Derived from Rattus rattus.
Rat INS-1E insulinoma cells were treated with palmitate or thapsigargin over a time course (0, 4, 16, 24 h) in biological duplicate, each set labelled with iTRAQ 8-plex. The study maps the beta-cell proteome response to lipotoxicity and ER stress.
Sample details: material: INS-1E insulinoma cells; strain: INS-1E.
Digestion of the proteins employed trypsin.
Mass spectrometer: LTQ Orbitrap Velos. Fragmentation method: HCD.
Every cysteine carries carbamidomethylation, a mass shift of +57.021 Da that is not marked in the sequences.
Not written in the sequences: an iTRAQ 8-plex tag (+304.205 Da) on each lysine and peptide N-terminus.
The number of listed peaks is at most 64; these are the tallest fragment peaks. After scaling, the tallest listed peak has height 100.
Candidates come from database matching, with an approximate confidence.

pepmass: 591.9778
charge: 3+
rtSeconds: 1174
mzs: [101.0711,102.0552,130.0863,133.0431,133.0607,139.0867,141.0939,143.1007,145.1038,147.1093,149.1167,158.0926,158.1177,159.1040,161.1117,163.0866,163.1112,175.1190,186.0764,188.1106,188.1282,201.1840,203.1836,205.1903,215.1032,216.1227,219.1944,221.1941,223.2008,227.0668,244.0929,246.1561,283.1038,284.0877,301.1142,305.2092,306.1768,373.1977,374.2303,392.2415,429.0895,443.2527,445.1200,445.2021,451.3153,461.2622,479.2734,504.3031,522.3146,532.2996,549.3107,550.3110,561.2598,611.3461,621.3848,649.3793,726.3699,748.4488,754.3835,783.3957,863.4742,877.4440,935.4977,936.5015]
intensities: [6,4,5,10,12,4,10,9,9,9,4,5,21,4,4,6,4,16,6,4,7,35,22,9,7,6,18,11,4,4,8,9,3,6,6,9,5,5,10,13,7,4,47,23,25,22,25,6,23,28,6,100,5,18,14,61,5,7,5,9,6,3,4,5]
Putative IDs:
  SSAVVDQGDCK	firm
Mods: only the fixed ones | Formula: C59[13C]14H124N20[15N]2O26S | Share of listed intensity explained: 50% | Bond coverage: 10 of 10 | Measured neutral mass: 1772.912 Da | Stretches of unproven order: none
What each peak is:
| m/z | ion |
|---|---|
| 451.3153 | y1 |
| 611.3461 | y2 |
| 306.1768 | y2++ |
| 726.3699 | y3 |
| 783.3957 | y4 |
| 392.2415 | b1 |
| 479.2734 | b2 |
| 550.3110 | b3 |
| 649.3793 | b4 |
| 748.4488 | b5 |
| 863.4742 | b6 |
| 461.2622 | b2-H2O |
| 532.2996 | b3-H2O |
| 522.3146 | a3 |
| 621.3848 | a4 |
| 215.1032 | int VD |
| 244.0929 | int DQ |
| 301.1142 | int DQG |
| 101.0711 | imm(Q) |
| 133.0431 | imm(C(cam)) |
| 305.2092 | tag ion |